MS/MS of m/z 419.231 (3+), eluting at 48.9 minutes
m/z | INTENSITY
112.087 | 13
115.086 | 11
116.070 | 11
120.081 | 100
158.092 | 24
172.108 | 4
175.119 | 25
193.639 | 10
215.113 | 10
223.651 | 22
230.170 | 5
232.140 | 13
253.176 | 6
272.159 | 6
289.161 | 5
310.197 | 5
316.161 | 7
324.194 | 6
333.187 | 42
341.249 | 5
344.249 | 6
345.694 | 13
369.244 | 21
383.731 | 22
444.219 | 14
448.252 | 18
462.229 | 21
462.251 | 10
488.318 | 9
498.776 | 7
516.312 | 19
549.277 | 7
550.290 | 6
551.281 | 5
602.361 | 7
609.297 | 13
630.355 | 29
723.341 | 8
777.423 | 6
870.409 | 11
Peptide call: (tmt)-RFNFETGR 99%
Elemental formula: C53[13C]4H87N16[15N]O15 | Calculated mass: 1254.6672 Da | Share of listed intensity explained: 66% | Bonds covered: 7 of 7 | Measured neutral mass: 1254.671 Da | Residues the ladder does not order: none
Peak identities: {"imm. R-NH3": 112.09, "imm. F": 120.08, "y1-NH3+": 158.09, "y1+": 175.12, "b1++": 193.64, "y2-NH3+": 215.11, "cleaved tag": 230.17, "y2+": 232.14, "y3-NH3+": 316.16, "b3++": 324.19, "y3+": 333.19, "y4-H2O+": 444.22, "y4+": 462.23, "b5++": 462.25, "b2-NH3+": 516.31, "y5+": 609.30, "b3-NH3+": 630.36, "y6+": 723.34, "b4-NH3+": 777.42, "y7+": 870.41}

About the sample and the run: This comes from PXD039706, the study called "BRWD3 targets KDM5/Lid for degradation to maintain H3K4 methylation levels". Origin (species): Drosophila melanogaster. Recorded for this sample: material: embryos; time: 18-24 h after egg laying; extract: anti-HA immunoprecipitation; mixed conditions: BRWD3-HA IP and Oregon-R control IP, 3 replicates each. Digestion protease: trypsin. The instrument in this experiment was Orbitrap Fusion; ions were fragmented by HCD.